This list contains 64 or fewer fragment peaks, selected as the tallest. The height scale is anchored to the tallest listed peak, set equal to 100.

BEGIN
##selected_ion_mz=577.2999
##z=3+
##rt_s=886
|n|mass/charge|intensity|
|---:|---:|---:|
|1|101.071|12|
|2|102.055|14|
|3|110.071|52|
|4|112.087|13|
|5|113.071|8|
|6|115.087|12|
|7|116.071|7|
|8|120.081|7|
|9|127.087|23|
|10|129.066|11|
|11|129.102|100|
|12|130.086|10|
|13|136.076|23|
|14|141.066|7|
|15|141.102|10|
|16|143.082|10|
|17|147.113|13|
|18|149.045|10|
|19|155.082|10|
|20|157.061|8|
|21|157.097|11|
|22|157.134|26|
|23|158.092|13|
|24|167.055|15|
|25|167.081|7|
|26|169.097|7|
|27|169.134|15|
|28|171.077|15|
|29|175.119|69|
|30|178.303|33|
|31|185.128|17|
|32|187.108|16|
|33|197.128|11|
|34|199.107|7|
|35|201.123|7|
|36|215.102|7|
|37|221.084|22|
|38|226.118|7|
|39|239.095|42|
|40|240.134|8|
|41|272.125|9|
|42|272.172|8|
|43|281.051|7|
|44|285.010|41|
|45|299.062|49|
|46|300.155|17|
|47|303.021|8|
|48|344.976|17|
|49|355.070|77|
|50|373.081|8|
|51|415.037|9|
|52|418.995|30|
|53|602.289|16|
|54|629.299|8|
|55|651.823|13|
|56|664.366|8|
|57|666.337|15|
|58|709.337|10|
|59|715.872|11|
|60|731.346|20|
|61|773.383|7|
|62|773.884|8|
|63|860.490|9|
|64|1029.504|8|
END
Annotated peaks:
147.11: y1
666.34: y11^2
715.87: y12^2
773.38: y13^2
185.13: b2
300.16: b3
129.10: y1-H2O
130.09: y1-NH3
1029.50: y8-NH3
157.13: a2
102.06: immonium E
112.09: immonium R-NH3
773.88: y13^2 iso1
Best candidate: LADVGVENTEENRRK, high
Modified residues: none | Monoisotopic mass: 1728.8755 Da | Precursor mass error: +1.4 ppm | Intensity explained: 23% | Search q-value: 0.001 | From protein: Fructose-bisphosphate aldolase (O3P69_001660, A0AAW0UZ95) | Position in protein: 44-58 | Protein's organism: Scylla paramamosain | Measured neutral mass: 1728.878 Da | Order taken from the database: L1-A2, G5-R14

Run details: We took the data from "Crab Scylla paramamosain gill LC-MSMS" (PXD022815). The sample material stems from Scylla paramamosain. The proteins underwent trypsin digestion. Spectra were recorded on Orbitrap Fusion Lumos using HCD fragmentation.